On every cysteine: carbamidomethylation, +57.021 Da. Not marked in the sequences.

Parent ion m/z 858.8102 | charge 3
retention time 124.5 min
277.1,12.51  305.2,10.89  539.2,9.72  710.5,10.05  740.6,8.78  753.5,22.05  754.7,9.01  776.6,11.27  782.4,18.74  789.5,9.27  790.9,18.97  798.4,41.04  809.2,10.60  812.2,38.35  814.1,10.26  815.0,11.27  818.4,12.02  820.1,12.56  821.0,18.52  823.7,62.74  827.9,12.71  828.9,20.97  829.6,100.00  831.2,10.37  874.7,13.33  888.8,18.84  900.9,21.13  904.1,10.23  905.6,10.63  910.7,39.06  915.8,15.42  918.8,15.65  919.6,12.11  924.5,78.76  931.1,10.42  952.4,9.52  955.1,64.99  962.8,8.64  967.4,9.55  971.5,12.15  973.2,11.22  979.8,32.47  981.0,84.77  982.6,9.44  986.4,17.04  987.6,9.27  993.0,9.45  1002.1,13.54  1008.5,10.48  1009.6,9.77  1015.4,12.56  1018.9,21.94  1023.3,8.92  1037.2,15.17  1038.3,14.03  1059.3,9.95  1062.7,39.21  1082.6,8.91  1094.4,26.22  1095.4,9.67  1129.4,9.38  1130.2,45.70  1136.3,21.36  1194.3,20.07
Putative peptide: (+26.02)-DYFSKALENPARPFLAILGGAKVA (unlikely, 35%)
Neutral mass: 2573.409 Da
Fragment annotation: 277.1 -> a2, 305.2 -> b2, 539.2 -> b4, 798.4 -> y16 2+, 812.2 -> y23 3+, 829.6 -> b23 3+, 888.8 -> b15 2+, 981.0 -> b17 2+, 1018.9 -> y20 2+, 1037.2 -> b18 2+, 1094.4 -> b9 or b20 2+

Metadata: Sample: Schizosaccharomyces pombe OY26. Conditions of this sample: strain: oy26; material: whole cell lysate; extract: in-gel digest with AspN. The proteins underwent Asp-N digestion. The instrument was LTQ Orbitrap Elite, and the fragmentation method was CID. Expect fragment mass errors of up to 0.5 m/z.